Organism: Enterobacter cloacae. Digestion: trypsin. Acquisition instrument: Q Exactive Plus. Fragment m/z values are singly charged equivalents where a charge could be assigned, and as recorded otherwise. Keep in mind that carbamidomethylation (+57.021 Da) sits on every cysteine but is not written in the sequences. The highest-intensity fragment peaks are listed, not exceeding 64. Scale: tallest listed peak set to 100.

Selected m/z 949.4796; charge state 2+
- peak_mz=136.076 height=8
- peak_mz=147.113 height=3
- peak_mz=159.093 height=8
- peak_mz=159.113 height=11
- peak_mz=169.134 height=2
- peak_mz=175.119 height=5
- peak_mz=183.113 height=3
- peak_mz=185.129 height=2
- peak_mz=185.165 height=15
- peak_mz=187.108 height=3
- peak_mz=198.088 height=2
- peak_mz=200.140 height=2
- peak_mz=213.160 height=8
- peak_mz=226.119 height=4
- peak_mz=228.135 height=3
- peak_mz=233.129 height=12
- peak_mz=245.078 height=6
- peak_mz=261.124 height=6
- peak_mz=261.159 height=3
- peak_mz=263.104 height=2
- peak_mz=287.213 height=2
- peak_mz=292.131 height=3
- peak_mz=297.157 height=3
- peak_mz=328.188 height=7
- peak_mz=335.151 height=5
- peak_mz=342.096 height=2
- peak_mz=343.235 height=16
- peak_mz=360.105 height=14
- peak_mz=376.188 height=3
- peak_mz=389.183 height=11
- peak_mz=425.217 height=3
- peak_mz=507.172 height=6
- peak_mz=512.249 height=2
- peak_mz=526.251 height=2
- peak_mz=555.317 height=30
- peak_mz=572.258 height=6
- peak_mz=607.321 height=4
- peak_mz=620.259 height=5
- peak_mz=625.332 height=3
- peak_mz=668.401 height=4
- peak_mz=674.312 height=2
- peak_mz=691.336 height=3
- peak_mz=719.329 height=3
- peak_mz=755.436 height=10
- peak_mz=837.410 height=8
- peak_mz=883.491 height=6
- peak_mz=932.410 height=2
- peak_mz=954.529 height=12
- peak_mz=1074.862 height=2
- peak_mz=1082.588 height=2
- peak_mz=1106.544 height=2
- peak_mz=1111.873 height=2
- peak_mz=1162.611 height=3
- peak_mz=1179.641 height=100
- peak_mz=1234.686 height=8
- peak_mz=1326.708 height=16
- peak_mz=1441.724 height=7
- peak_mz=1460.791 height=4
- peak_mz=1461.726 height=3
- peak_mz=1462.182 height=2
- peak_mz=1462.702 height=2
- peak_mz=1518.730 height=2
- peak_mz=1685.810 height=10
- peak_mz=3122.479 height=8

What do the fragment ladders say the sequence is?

Charge 2+ and m/z 949.4796 put the neutral mass of the precursor at 1896.945 Da.

Start at 19.018 (water plus a proton) and follow the y series from the C-terminus:
y1 147.113: +128.095 = K
y3 343.235: +196.122 = possibly P + V (order not shown)
y5 555.317: +212.082 = possibly D + P (order not shown)
y6 668.401: +113.084 = L/I
y7 755.436: +87.035 = S
y8 883.491: +128.055 = Q
y9 954.529: +71.038 = A
y10 1082.588: +128.059 = Q
y11 1179.641: +97.053 = P
y12 1326.708: +147.067 = F
y13 1441.724: +115.016 = D
y15 1685.810: +244.086 = possibly D + E, or M(+15.99) + P (order not shown)
Last y -> MH+ (whole peptide): 212.14 = possibly L/I + V (order not shown)

b ions in order from the N-terminus, measured from a proton (1.007):
b2 213.160: +212.153 = possibly L/I + V (order not shown)
b3 328.188: +115.028 = D
b5 572.258: +244.070 = possibly D + E, or M(+15.99) + P (order not shown)
b6 719.329: +147.071 = F

Given the precursor mass, the b ion at 328.188 and the y ion at 1441.724 break bonds that are 129.05 apart: E

Together the steps give {212.153}DEDFPQAQSL{212.082}{196.122}K, with each open stretch written as its mass. Mass does not tell L from I, so L stands for either.

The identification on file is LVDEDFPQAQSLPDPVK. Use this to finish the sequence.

- LV: calculated 212.152, observed 212.153
- PD: calculated 212.080, observed 212.082
- PV: calculated 196.121, observed 196.122
Calculated mass 1896.947 Da; observed 1896.945 Da.

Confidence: near certain
Annotation: 147.113 y1, 185.165 a2, 213.160 b2, 226.119 internal PQ, 245.078 internal DE, 263.104 internal DF, 297.157 internal PQA, 328.188 b3, 342.096 internal DED-H2O, 343.235 y3, 360.105 internal DED, 425.217 internal PQAQ, 507.172 internal DEDF, 512.249 internal PQAQS, 555.317 y5, 572.258 b5, 625.332 internal PQAQSL, 668.401 y6, 691.336 a6, 719.329 b6, 755.436 y7, 883.491 y8, 954.529 y9, 1082.588 y10, 1162.611 y11-NH3, 1179.641 y11, 1326.708 y12, 1441.724 y13, 1685.810 y15